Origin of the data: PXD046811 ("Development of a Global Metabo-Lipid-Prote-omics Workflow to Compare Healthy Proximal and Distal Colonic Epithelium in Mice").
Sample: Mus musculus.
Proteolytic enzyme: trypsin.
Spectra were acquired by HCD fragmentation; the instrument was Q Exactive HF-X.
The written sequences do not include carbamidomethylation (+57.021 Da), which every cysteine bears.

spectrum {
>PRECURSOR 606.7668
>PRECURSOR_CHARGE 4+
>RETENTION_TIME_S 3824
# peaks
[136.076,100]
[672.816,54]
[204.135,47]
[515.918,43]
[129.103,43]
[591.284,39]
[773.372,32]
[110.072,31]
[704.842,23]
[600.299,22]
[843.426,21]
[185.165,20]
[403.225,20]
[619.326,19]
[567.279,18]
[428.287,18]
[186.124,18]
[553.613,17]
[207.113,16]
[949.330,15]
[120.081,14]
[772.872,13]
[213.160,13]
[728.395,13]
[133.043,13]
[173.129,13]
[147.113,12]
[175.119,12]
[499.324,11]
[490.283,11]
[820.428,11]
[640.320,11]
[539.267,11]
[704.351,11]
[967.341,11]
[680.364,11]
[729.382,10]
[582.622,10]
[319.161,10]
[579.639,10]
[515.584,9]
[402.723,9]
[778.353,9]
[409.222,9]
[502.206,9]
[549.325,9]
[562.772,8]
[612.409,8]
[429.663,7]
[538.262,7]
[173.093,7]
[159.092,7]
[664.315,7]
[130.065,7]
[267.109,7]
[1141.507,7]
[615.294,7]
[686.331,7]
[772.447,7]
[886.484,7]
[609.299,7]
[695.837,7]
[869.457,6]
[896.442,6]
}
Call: YACHSTCSIYGSGHYITFDGK, 0.99
Mods: only the fixed ones
Molecular formula: C106H150N28O34S2
Monoisotopic mass: 2423.0311 Da
Error: +2.9 ppm
Bond coverage: 11 of 20
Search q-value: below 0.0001
Species: Mus musculus
Neutral mass: 2423.038 Da
Ions assigned:
147.113 y_1
204.135 y_2
319.161 y_3
567.279 y_5
680.364 y_6
843.426 y_7
562.772 y_10++
591.284 y_11++
672.816 y_12++
772.872 y_14++
515.584 y_14+++
967.341 b_8
129.103 y_1-H2O
186.124 y_2-H2O
949.330 b_8-H2O
207.113 a_2
110.072 H immonium
120.081 F immonium
133.043 C(cam) immonium
136.076 Y immonium